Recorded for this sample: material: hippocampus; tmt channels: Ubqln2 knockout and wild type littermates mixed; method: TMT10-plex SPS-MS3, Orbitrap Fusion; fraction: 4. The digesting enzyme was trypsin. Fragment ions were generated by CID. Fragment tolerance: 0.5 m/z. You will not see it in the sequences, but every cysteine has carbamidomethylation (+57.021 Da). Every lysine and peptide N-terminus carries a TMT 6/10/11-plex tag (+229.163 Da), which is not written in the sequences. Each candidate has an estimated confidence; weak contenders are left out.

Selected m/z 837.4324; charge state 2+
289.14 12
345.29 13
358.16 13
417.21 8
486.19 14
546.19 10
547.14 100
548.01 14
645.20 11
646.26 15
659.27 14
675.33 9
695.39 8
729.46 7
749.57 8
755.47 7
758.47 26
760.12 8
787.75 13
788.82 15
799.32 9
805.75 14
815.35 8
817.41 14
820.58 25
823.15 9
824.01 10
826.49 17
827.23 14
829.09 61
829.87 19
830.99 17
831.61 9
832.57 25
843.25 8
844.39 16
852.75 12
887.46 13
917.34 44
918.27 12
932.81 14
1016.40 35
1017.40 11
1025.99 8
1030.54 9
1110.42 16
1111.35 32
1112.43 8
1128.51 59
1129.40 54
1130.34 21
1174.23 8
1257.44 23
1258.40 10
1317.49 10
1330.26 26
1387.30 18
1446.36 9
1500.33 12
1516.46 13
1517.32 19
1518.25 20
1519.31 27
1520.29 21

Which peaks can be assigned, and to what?
b8 1128.51; b8-NH3 1111.35; b9 1257.44; b8-H2O 1110.42; b2 486.19; b1 358.16; y5 645.20; b9 iso1 1258.40; y4 546.19; a5 815.35; b8-NH3 iso1 1112.43; y3 417.21; b5 843.25

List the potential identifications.
QQLEDGEVEIER, probability 95%

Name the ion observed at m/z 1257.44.
The annotation at m/z 1257.44 is b9, which stands for the first 9 residues (QQLEDGEVE), charge 1+.

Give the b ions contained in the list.
b1, b2, b5, b8 and b9.

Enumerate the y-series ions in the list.
y3, y4 and y5.

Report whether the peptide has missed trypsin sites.
None present.